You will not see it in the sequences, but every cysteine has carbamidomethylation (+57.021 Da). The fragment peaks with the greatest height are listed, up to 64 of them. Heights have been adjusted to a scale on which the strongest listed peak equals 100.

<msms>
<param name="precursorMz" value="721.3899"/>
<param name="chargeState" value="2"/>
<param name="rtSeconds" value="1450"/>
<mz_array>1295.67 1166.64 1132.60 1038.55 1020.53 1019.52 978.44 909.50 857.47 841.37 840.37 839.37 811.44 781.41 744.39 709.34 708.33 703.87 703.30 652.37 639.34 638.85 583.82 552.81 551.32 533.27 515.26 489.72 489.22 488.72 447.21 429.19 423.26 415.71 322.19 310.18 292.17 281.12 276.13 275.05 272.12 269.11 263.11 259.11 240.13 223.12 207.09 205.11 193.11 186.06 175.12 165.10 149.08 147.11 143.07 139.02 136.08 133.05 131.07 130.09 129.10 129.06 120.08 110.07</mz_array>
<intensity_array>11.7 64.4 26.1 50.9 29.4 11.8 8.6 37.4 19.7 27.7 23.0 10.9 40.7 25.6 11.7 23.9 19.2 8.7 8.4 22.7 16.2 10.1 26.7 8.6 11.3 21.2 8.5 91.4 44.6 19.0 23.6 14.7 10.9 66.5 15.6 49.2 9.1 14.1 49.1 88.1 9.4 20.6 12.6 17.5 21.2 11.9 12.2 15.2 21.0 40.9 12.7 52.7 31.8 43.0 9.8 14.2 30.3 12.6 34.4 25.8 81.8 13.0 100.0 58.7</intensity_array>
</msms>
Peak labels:
147.11  y1+ +K
310.18  y2+ +Y
423.26  y3+ +L
551.32  y5+ +GA
652.37  y6+ +T
781.41  y7+ +E
909.50  y8+ +K
1038.55  y9+ +E
1166.64  y10+ +K
583.82  y10++
276.13  b2+ +FQ
533.27  b4+ +KE
1019.52  b9+
1132.60  b10+ +L
1295.67  b11+ +Y
129.10  y1-H2O+
130.09  y1-NH3+
292.17  y2-H2O+
1020.53  y9-H2O+
638.85  y11-H2O++
259.11  b2-NH3+
515.26  b4-H2O+
120.08  immonium F
136.08  immonium Y
Candidate sequences:
#1 FQKEKETGALYK - 0.99
Formula: C66H104N16O20
Monoisotopic mass: 1440.7613 Da
Error: +2.7 ppm
Backbone bonds with an ion: 9 of 11
Protein match: UDP-glucose:glycoprotein glucosyltransferase 1 (UGGT1, Q9NYU2)
Species: Homo sapiens
Measured neutral mass: 1440.765 Da
Order taken from the database: F1-Q2, G8-A9

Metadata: The sample was obtained from Homo sapiens. The digestion used trypsin. These are HCD spectra acquired on Q Exactive.